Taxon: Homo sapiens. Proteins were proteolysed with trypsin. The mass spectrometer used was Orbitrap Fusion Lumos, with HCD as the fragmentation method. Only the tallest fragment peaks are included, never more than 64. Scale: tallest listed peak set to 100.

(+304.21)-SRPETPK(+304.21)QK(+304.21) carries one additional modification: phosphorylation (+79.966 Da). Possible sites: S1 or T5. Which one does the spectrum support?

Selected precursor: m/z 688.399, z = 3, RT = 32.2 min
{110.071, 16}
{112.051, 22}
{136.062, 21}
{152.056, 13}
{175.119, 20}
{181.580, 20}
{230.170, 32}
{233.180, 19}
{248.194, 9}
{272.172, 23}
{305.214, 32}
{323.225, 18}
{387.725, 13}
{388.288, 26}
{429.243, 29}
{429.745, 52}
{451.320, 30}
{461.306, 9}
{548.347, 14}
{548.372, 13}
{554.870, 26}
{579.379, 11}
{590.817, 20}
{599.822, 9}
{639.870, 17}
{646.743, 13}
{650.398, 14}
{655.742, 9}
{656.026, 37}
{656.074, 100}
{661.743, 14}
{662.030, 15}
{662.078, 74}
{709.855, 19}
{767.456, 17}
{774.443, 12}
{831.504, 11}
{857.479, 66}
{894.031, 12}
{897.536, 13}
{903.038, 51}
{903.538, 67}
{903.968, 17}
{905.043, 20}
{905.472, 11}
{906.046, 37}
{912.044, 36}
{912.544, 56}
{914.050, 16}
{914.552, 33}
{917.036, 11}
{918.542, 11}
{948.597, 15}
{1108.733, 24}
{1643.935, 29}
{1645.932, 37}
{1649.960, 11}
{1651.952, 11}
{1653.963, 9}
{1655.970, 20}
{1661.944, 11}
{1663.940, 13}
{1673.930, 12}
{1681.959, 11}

The modification sits at T5, so the peptide is (+304.21)-SRPET(+79.97)PK(+304.21)QK(+304.21). Placement on T5 fits b4^2 at 387.725, b2 at 548.347 and b4 at 774.443; placement on S1 does not.

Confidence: 99%
Assigned peaks:
mz,ion
305.214,tag ion
387.725,b4^2
429.243,b5-H3PO4^2
451.320,y1
548.347,b2
554.870,y4^2
579.379,y2
655.742,precursor-H3PO4^3
774.443,b4
857.479,b5-H3PO4
1108.733,y4